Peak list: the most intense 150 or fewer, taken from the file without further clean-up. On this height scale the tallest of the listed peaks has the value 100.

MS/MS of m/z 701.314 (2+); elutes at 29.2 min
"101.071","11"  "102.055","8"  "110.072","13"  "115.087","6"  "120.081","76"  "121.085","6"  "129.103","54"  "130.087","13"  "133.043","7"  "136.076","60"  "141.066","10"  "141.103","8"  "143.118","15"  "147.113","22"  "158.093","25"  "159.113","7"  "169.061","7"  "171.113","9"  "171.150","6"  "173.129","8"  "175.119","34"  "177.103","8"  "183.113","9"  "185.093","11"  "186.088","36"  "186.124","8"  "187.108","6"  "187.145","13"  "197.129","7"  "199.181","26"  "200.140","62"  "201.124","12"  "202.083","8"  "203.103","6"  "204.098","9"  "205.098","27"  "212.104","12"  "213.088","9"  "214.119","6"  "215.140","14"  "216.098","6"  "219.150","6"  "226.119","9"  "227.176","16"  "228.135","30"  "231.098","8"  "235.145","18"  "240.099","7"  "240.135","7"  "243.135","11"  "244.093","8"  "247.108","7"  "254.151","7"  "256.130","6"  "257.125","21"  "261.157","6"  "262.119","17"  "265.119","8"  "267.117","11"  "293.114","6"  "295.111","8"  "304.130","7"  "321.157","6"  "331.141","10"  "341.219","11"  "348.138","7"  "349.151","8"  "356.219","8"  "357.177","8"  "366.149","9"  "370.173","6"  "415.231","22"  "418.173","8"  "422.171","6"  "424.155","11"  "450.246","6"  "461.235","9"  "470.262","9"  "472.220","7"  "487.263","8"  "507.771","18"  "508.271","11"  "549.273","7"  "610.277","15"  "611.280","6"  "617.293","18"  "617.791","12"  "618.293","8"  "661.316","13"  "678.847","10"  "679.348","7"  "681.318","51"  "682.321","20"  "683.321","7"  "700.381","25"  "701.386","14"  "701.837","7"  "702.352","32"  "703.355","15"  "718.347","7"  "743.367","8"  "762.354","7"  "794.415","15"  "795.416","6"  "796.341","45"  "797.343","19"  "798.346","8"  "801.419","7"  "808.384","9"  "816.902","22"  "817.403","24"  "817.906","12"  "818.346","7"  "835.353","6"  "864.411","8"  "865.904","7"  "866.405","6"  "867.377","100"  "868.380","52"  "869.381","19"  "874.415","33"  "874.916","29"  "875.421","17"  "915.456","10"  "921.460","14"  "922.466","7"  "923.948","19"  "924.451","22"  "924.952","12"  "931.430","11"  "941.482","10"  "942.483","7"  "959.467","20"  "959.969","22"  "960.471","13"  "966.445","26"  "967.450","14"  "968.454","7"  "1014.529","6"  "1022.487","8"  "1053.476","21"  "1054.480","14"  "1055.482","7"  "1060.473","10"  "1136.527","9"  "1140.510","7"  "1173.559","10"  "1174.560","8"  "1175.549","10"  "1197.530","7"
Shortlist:
#1 FGGSSVADAC[Carbamidomethyl]QFR - 0.99
Modified residues: carbamidomethylation on C10
Calculated mass: 1400.6143 Da
Matched intensity: 33%
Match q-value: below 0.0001
What each peak is: 175.12 y1, 450.25 y3, 610.28 y4, 681.32 y5, 796.34 y6, 867.38 y7, 966.45 y8, 1053.48 y9, 1140.51 y10, 1197.53 y11, 205.10 b2, 262.12 b3, 349.15 b4, 158.09 y1-NH3, 331.14 b4-H2O, 418.17 b5-H2O, 177.10 a2, 321.16 a4, 202.08 internal GGS, 357.18 internal VADA, 101.07 imm(Q), 120.08 imm(F), 133.04 imm(C(cam)), 121.09 imm(F) 13C, 611.28 y4 13C, 682.32 y5 13C, 683.32 y5 13C2, 797.34 y6 13C, 798.35 y6 13C2, 868.38 y7 13C, 869.38 y7 13C2, 967.45 y8 13C, 968.45 y8 13C2, 1054.48 y9 13C, 1055.48 y9 13C2

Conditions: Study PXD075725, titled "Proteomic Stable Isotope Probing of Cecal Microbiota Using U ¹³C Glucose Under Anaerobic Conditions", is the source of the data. Conditions of this sample: organism: mouse cecal microbiota; treatment: 100% U-13C glucose labelling; medium: deoxygenated M9 medium with 0.3 g/L sodium thioglycolate; setting: anaerobic incubation. Protease for the digest: trypsin. Spectra were recorded on Orbitrap Fusion Lumos using HCD fragmentation.